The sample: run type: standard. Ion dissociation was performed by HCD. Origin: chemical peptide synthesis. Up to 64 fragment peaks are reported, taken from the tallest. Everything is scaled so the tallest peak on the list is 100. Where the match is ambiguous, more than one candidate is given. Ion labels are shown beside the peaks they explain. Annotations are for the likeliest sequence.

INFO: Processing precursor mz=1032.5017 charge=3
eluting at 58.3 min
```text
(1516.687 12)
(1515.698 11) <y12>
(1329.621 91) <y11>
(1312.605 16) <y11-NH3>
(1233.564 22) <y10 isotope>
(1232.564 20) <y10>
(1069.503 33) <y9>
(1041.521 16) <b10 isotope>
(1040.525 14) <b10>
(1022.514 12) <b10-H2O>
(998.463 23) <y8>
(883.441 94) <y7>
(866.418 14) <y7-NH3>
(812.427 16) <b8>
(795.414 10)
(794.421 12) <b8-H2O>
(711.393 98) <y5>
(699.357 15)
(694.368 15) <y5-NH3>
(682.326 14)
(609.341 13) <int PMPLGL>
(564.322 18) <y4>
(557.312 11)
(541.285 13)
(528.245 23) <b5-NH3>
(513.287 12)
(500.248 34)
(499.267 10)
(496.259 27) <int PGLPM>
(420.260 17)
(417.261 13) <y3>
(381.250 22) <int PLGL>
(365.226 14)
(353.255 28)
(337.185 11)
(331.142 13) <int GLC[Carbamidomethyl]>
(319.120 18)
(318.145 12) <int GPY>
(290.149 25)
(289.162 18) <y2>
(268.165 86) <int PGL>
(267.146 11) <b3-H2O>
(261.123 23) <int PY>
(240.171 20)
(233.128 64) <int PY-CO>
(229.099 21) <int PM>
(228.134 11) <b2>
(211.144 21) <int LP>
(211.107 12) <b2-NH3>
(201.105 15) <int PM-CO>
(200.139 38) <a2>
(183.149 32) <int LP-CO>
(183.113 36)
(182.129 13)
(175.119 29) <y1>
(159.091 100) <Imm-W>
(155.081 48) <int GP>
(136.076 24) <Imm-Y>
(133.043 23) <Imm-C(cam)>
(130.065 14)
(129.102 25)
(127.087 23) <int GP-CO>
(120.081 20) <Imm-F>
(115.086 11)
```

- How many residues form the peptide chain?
  Residue count: 27.

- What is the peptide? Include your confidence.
  - QVGPYPGLPMPLGLC[Carbamidomethyl]WPYADGDFFKNR | 99%

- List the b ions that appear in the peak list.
  b2, b8 and b10.

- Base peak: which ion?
  m/z 159.091 is Imm-W: the immonium ion of tryptophan.